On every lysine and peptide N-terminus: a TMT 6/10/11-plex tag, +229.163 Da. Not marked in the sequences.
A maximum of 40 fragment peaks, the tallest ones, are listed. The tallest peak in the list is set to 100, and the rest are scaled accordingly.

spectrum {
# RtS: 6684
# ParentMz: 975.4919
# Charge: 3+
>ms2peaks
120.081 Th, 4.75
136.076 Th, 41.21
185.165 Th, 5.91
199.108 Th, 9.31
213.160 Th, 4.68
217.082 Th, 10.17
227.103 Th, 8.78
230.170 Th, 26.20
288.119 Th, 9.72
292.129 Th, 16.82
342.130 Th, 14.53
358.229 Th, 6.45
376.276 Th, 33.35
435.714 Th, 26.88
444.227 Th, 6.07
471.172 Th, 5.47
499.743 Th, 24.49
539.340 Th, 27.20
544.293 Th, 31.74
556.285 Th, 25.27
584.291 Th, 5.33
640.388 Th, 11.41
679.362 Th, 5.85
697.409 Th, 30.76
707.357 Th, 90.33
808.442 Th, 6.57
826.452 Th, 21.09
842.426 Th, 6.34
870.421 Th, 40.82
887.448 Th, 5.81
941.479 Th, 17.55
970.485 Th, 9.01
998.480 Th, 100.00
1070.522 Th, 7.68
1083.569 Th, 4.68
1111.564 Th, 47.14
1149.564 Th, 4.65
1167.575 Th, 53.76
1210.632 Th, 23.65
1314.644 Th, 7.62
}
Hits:
1) QGEYYQLVISEAFPEDEGTYK (secure, 99%)
Mass error: +0.2 ppm
Cleavages seen: 16 of 20
Measured neutral mass: 2923.454 Da
Stretches of unproven order: G2-E3, I9-A12
Fragment annotation:
m/z 120.081: imm F
m/z 136.076: imm Y
m/z 185.165: internal LV-CO
m/z 199.108: internal PE-CO
m/z 213.160: internal LV
m/z 217.082: internal SE
m/z 227.103: internal PE
m/z 230.170: tag ion
m/z 288.119: internal SEA
m/z 292.129: internal YQ
m/z 342.130: internal PED
m/z 358.229: b1
m/z 376.276: y1
m/z 471.172: internal PEDE
m/z 539.340: y2
m/z 544.293: b3
m/z 584.291: y8 2+
m/z 640.388: y3
m/z 679.362: a4
m/z 697.409: y4
m/z 707.357: b4
m/z 808.442: y5-H2O
m/z 826.452: y5
m/z 842.426: a5
m/z 870.421: b5
m/z 941.479: y6
m/z 970.485: a6
m/z 998.480: b6
m/z 1070.522: y7
m/z 1083.569: a7
m/z 1111.564: b7
m/z 1149.564: y8-H2O
m/z 1167.575: y8
m/z 1210.632: b8
m/z 1314.644: y9

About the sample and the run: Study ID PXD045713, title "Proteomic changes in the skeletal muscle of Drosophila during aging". The sample was taken from Drosophila melanogaster. The sample: run type: fraction series; strain: w1118; material: thorax (skeletal muscle), male; mixed conditions: age 1 week and 8 weeks; fraction: 11. For digestion, trypsin was used. How were the spectra acquired? On Orbitrap Fusion, using HCD.